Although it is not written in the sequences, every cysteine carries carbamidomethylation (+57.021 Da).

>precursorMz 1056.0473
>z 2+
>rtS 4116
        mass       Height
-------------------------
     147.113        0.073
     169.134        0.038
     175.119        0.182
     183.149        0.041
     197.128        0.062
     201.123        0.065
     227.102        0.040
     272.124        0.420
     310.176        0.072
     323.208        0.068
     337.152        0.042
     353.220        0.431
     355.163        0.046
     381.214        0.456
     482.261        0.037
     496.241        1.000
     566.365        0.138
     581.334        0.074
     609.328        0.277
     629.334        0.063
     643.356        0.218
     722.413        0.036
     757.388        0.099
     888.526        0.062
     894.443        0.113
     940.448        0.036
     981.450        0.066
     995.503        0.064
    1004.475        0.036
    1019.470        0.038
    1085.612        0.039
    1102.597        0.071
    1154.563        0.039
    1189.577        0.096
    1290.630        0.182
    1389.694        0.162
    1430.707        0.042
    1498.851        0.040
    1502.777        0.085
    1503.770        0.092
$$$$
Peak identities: 147.113: y(1) | 310.176: y(2) | 482.261: y(4) | 629.334: y(5) | 757.388: y(6) | 894.443: y(7) | 995.503: y(8) | 1189.577: y(10) | 1290.630: y(11) | 1389.694: y(12) | 1502.777: y(13) | 381.214: b(4) | 496.241: b(5) | 609.328: b(6) | 722.413: b(7) | 197.128: a(2) | 353.220: a(4) | 581.334: a(6) | 201.123: VT internal | 272.124: GVD internal | 1503.770: y(13) isotope
Peptide matches:
#1 (pyro)-QLGVDILVTGHTHQFTAYK - 0.99
Mods: cyclisation to pyroglutamate on the N-terminus; Elemental formula: C97H147N25O28; Mass error: -2.2 ppm; Intensity explained: 76%; Backbone bonds with an ion: 13 of 18; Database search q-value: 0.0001; Source protein: Vacuolar protein sorting-associated protein 29 (VPS29, Q9STT2); Measured neutral mass: 2110.080 Da; Stretches of unproven order: Q1-V4, G10-H11, T16-A17

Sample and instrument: The biological material was derived from Arabidopsis thaliana. Sample conditions: strain: Col-0; material: roots; treatment: naphthyl acetic acid; dose: 5 µM; time: 3 days after treatment (17 days growth); medium: 0.3x Murashige and Skoog, 1% sucrose, liquid; extract: anti-GFP co-immunoprecipitation of crosslinked microsomes. Digestion enzyme: trypsin. Spectrometer: Q Exactive.